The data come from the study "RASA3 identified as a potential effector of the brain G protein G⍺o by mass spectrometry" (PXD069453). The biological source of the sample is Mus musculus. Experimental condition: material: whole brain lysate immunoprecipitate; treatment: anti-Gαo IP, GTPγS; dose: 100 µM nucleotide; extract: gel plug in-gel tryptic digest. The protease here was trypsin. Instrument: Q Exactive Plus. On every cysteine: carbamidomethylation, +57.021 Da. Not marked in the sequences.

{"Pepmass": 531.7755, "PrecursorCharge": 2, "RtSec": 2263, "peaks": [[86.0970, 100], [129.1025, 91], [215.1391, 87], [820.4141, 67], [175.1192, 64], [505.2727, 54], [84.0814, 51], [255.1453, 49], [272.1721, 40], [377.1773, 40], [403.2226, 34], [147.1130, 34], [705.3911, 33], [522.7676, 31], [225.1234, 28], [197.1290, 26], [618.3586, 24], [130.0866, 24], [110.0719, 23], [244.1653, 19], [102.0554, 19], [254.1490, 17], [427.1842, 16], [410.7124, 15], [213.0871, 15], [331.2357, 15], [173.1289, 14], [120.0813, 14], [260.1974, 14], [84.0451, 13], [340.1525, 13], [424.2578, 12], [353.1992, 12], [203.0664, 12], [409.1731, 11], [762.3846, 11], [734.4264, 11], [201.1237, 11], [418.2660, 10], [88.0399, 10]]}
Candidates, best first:
#1 ELDSLKSDR [near certain]
Chemical formula: C43H75N13O18
Monoisotopic mass: 1061.5353 Da
Mass error: +1.1 ppm
Matched intensity: 60%
From protein: D-beta-hydroxybutyrate dehydrogenase, mitochondrial (Bdh1, Q80XN0)
Species: Mus musculus
Stretches of unproven order: E1-L2, S7-D8
Assignments: 86.0970 imm. L/I | 215.1391 a2 | 820.4141 y7 | 175.1192 y1 | 505.2727 y4 | 84.0814 imm. K-NH3 | 377.1773 y3 | 705.3911 y6 | 522.7676 parent-H2O^2+ | 225.1234 b2-H2O | 618.3586 y5 | 102.0554 a1 | 427.1842 b4-H2O | 410.7124 y7^2+ | 173.1289 int SL-CO | 84.0451 imm. E-H2O | 340.1525 b3-H2O | 353.1992 y6^2+ | 203.0664 int DS | 201.1237 int SL | 88.0399 imm. D